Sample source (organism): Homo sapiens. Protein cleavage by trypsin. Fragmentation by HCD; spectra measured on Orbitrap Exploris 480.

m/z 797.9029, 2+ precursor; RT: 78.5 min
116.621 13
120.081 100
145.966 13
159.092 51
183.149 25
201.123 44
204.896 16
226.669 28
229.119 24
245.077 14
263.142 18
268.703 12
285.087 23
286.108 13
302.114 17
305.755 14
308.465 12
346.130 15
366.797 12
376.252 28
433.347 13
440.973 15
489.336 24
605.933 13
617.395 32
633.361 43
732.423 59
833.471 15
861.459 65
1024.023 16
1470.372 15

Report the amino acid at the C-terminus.
Leucine or isoleucine, L/I.

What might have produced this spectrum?
(tmtpro)-ALQDEWDAVML
Probability: 99%

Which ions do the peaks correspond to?
mz,ion
263.142,y2+
376.252,b1+
489.336,b2+
617.395,b3+
732.423,b4+
861.459,b5+
833.471,a5+
159.092,immonium W

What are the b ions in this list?
b1, b2, b3, b4 and b5.